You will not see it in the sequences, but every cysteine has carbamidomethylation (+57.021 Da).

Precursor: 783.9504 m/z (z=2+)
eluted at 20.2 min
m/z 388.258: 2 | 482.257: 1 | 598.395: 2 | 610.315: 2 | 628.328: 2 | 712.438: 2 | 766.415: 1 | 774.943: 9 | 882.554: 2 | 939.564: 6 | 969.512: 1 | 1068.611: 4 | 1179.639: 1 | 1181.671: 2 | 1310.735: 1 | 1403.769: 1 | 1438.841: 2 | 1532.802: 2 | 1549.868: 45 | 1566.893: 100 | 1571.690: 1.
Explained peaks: 388.26 (y3+ +LQK) | 598.40 (y5+ +PI) | 712.44 (y6+ +N) | 882.55 (y8+ +VA) | 939.56 (y9+ +G) | 1068.61 (y10+ +E) | 1310.74 (y12+ +EL) | 1438.84 (y13+ +K) | 628.33 (b5+) | 969.51 (b9+) | 1179.64 (b11+ +PI) | 482.26 (b4-NH3+) | 610.32 (b5-H2O+) | 766.42 (b7-H2O+) | 1403.77 (b13-NH3+) | 774.94 (precursor-H2O++) | 1566.89 (precursor+)
Hits:
1. QKELEGVANPILQK: near certain, 99%
Elemental formula: C69H119N19O22
Calculated monoisotopic mass: 1565.8777 Da
Bonds covered: 8 of 13
Precursor neutral mass: 1565.886 Da
Order not shown by the fragments: E3-L4, V7-A8, P10-I11, L12-K14

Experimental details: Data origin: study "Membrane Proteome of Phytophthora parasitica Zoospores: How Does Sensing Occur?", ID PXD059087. Sample from Phytophthora nicotianae. The protein sample was treated with trypsin for digestion. The instrument in this experiment was timsTOF Pro.